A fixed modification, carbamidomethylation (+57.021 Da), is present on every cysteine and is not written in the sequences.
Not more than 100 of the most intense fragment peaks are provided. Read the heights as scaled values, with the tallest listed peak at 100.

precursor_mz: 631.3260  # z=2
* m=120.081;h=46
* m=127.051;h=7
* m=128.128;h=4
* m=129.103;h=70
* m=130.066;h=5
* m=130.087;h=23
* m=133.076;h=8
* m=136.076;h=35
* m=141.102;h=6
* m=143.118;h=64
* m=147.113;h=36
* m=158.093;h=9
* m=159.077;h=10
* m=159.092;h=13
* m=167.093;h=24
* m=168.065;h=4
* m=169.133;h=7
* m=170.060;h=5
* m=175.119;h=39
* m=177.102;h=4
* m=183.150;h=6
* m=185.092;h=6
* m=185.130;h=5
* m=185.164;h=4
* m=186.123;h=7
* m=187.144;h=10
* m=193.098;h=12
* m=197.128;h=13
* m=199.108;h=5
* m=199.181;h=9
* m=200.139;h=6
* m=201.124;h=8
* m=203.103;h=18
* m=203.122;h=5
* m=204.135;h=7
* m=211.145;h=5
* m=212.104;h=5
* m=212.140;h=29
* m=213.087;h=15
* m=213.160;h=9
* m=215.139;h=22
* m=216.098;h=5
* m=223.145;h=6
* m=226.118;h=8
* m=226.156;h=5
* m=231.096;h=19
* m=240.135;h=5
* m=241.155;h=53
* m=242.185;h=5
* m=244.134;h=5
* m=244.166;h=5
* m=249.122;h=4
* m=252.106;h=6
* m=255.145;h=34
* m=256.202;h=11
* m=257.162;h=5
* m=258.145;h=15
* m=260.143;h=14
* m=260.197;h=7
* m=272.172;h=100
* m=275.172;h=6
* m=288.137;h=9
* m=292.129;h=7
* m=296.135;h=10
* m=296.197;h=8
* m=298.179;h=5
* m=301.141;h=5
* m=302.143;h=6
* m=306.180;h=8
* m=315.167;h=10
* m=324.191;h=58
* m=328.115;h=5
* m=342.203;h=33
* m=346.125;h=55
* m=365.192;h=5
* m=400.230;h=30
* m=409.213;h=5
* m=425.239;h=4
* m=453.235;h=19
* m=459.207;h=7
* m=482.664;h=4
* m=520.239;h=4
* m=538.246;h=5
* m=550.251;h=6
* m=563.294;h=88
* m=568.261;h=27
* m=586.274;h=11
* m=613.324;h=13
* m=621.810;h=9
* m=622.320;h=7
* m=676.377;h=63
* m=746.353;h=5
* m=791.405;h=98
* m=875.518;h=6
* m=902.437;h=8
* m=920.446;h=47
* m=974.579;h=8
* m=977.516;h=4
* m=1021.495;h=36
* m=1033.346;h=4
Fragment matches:
175.119 → y1+ +R
272.172 → y2+ +P
400.230 → y3+ +Q
563.294 → y4+ +Y
676.377 → y5+ +I
791.405 → y6+ +D
920.446 → y7+ +E
1021.495 → y8+ +T
241.155 → b2+ +[+27.9949]-VL
342.203 → b3+ +T
586.274 → b5+ +ED
158.093 → y1-NH3+
255.145 → y2-NH3+
902.437 → y7-H2O+
223.145 → b2-H2O+
324.191 → b3-H2O+
453.235 → b4-H2O+
568.261 → b5-H2O+
213.160 → a2+
622.320 → p-H2O++
187.144 → int(LT-CO)
197.128 → int(LT-H2O)
203.103 → int(TE-CO)
213.087 → int(TE-H2O)
215.139 → int(LT)
226.118 → int(QP)
231.096 → int(TE)
292.129 → int(YQ)
328.115 → int(TED-H2O)
346.125 → int(TED)
459.207 → int(LTED)
520.239 → int(DIYQ)
136.076 → imm. Y
Best hit: [+27.9949]-VLTEDIYQPR
Estimated probability: 85%
Also possible: none of these, probability 15%
Mods: formylation on the N-terminus
Calculated mass: 1260.6350 Da
Mass error: +1.9 ppm
Intensity explained: 59%
Cleavages seen: 8 of 9
Order not fixed by the main ion series: V1-L2

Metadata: Protein digestion was performed with trypsin. Recorded with HCD fragmentation (instrument: Q Exactive HF).